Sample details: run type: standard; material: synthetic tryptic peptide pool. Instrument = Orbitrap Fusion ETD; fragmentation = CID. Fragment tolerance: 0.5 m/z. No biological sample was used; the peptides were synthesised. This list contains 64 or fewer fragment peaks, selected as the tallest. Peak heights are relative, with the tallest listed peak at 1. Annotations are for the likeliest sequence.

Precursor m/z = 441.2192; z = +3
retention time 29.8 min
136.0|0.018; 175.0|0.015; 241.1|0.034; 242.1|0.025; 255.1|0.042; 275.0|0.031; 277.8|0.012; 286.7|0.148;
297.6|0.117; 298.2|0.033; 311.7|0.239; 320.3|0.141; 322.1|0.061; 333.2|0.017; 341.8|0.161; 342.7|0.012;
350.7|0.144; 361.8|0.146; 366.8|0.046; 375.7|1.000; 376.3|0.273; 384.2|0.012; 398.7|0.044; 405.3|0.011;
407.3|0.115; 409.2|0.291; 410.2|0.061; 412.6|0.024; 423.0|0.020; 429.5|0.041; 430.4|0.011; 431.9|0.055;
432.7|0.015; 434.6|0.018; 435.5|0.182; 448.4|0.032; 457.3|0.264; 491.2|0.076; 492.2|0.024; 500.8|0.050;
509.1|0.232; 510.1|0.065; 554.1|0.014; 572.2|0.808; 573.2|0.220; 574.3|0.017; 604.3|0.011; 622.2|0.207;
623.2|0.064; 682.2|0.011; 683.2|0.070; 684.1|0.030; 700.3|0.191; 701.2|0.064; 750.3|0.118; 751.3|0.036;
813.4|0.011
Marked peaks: 322.1 [y2+ +FR]; 409.2 [y3+ +S]; 572.2 [y4+ +Y]; 286.7 [y4++]; 700.3 [y5+ +Q]; 350.7 [y5++]; 813.4 [y6+ +L]; 407.3 [y6++]; 275.0 [b2+ +HH]; 509.1 [b4+ +SF]; 255.1 [b4++]; 622.2 [b5+ +L]; 311.7 [b5++]; 750.3 [b6+ +Q]; 375.7 [b6++]; 457.3 [b7++ +Y]; 500.8 [b8++ +S]; 341.8 [y5-H2O++]; 491.2 [b4-H2O+]; 435.5 [p-H2O+++]; 136.0 [imm(Y)]; 410.2 [y3+ iso1]; 492.2 [b4-H2O+ iso1]; 510.1 [b4+ iso1]; 573.2 [y4+ iso1]; 623.2 [b5+ iso1]; 701.2 [y5+ iso1]; 751.3 [b6+ iso1]
ID: HHSFLQYSFR
Reliability: 0.99
Competing matches: n/a
Modifications: none | Formula: C62H84N18O15 | Calculated monoisotopic mass: 1320.6364 Da | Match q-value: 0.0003 | Residues the ladder does not order: S3-F4, F9-R10